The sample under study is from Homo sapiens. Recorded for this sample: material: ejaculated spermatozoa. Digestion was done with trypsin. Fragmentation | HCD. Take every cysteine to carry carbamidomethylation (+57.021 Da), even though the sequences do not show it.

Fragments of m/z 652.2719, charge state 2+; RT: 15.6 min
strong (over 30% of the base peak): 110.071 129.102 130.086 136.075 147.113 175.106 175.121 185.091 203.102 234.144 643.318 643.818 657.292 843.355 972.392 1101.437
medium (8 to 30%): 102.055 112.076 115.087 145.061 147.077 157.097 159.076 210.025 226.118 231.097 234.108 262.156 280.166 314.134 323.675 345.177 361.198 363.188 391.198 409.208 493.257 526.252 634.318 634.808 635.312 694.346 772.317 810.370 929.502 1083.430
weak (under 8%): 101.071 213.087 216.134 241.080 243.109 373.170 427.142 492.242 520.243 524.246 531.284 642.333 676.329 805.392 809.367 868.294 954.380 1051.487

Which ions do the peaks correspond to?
[(147.113, "y(1) +K"), (234.144, "y(2) +S"), (363.188, "y(3) +E"), (526.252, "y(4) +Y"), (657.292, "y(5) +M"), (772.317, "y(6) +D"), (843.355, "y(7) +A"), (972.392, "y(8) +E"), (1101.437, "y(9) +E"), (203.102, "b(2) +TT"), (129.102, "y(1)-H2O"), (130.086, "y(1)-NH3"), (216.134, "y(2)-H2O"), (345.177, "y(3)-H2O"), (954.380, "y(8)-H2O"), (1083.430, "y(9)-H2O"), (185.091, "b(2)-H2O"), (314.134, "b(3)-H2O"), (175.106, "a(2)"), (213.087, "int TE-H2O"), (231.097, "int TE"), (102.055, "immonium E"), (136.075, "immonium Y")]

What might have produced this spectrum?
TTEEADMYESK
ID confidence: confident, 99%

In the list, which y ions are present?
y1, y2, y3, y4, y5, y6, y7, y8 and y9.

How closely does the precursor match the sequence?
That is an error of +0.5 ppm, since the calculated m/z is 652.2716.

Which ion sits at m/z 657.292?
The signal at m/z 657.292 is annotated y(5): the last 5 residues (MYESK), charge 1+.

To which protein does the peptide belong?
Coiled-coil domain-containing protein 63 (CCDC63, Q8NA47), residues 389 to 399.